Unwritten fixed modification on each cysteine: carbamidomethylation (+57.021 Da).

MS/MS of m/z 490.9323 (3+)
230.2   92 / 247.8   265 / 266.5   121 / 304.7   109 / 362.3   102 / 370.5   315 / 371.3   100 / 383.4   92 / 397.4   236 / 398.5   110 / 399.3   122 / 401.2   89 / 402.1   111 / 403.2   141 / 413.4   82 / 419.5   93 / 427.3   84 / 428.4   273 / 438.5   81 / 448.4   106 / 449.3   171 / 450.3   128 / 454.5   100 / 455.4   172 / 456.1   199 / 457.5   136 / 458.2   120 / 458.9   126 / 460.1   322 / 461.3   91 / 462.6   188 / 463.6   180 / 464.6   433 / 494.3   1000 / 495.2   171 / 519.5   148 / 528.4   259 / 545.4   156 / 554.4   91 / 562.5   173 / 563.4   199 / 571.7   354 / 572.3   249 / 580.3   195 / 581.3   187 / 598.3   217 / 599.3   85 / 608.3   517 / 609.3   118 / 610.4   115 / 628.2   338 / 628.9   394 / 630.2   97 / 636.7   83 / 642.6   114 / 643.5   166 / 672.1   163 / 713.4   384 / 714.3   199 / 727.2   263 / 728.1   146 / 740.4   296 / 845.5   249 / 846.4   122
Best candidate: QSLSSIDK(+4)NPSER(+6) [0.99]
Mods: a SILAC label on K8 and a heavy SILAC label on R13
Molecular formula: C53[13C]6H97[2H]4N19O24
Error: +2.1 ppm
Protein: Brefeldin A-inhibited guanine nucleotide-exchange protein 2 (ARFGEF2, Q9Y6D5)
Residues: 1510-1522
Precursor neutral mass: 1469.775 Da
Ions assigned:
y4++ or y6+++: 247.8
y6++: 370.5
y3: 397.4
y7++: 428.4
y4: 494.3
y4 isotope: 495.2
y9++: 528.4
y10++: 571.7
y5: 608.3
y5 isotope: 609.3
y11++: 628.2
y12++: 672.1
y6: 740.4

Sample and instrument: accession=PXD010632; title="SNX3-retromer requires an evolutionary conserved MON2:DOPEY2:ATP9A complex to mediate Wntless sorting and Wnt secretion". Sample origin: Homo sapiens. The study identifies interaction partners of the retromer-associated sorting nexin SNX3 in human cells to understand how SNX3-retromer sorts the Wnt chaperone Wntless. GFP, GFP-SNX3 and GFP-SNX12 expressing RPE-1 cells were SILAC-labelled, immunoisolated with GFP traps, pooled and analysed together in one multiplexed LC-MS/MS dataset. Peptides were generated by digestion with trypsin. Note that the data were acquired on LTQ Orbitrap Velos with CID fragmentation. Expect fragment mass errors of up to 0.5 m/z.